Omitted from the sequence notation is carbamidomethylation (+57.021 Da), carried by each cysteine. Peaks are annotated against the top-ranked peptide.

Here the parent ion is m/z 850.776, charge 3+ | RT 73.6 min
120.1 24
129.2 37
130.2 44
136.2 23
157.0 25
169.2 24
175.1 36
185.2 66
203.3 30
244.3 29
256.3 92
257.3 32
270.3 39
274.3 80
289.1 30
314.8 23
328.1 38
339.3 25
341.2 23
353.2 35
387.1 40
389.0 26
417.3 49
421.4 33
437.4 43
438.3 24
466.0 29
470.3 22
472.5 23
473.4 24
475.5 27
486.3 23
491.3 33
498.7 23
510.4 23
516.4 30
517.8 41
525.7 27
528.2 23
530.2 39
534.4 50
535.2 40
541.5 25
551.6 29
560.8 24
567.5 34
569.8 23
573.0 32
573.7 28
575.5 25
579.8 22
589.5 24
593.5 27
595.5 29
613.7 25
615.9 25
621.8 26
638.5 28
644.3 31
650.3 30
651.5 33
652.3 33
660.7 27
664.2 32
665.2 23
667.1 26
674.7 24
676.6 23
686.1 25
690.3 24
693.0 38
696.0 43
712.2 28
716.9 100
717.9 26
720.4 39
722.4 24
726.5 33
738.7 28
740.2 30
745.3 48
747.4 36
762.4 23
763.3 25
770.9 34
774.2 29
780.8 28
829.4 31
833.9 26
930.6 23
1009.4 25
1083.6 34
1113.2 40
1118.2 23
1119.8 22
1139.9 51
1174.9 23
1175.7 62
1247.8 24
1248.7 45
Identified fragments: 175.1 = y(1) +R | 421.4 = y(3) +FV | 389.0 = y(6)(2+) +LEL | 930.6 = y(8) +GP | 466.0 = y(8)(2+) | 1247.8 = y(11) +ETS | 745.3 = y(13)(2+) +KI | 1174.9 = y(21)(2+) | 203.3 = b(2) +TT | 387.1 = b(4) +AI | 720.4 = b(7) +M[+15.9949]AD | 716.9 = b(13)(2+) | 256.3 = y(2)-H2O or b(3)-H2O | 274.3 = y(2) or b(3) | 534.4 = y(4) or b(5) | 1009.4 = y(18)(2+) or b(19)(2+) | 120.1 = F immonium
Putative peptide: TTAIM[+15.9949]ADNIDKIETSGPLELFVR (secure)
Modified residues: oxidation on M5
Matched intensity: 22%
Backbone bonds with an ion: 10 of 22
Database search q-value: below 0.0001
Measured neutral mass: 2549.306 Da
Order taken from the database: A3-I4, M5-D7, N8-D10, K11-I12, T14-S15, G16-P17, L18-L20, F21-V22

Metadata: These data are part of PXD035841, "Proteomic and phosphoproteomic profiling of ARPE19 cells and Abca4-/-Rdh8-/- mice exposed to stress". The study's record names Homo sapiens and Mus musculus. Sample conditions: genotype: Abca4-/-Rdh8-/- double knockout; material: retina. Proteolytic enzyme: trypsin. Fragmentation: HCD; instrument: Orbitrap Fusion Lumos. MS2 resolution: low (0.5 m/z tolerance).